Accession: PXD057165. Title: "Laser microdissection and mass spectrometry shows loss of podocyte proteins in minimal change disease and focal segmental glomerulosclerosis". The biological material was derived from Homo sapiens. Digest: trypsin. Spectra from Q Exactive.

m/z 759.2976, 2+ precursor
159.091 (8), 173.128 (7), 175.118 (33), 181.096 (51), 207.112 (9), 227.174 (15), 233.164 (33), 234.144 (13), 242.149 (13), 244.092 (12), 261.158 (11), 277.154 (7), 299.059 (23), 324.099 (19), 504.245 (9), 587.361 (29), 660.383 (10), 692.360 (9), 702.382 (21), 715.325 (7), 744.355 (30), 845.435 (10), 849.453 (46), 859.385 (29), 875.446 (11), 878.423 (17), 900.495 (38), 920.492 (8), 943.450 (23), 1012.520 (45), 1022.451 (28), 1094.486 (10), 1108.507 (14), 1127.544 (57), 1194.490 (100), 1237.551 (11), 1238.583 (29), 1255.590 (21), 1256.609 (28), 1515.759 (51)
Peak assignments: 234.144 is y2, 324.099 is b2, 744.355 is y6, 859.385 is y7, 1022.451 is y8, 1194.490 is y10
Ranked matches: {"YC[Carbamidomethyl]GDYDSFFESK": 0.90}
Modified residues: carbamidomethylation on C2
Molecular formula: C68H88N14O24S
Matched intensity: 23%
Cleavages seen: 5 of 11
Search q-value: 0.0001
Protein's organism: Homo sapiens
Order not shown by the fragments: Y1-C2, G3-D4, S7-E10, S11-K12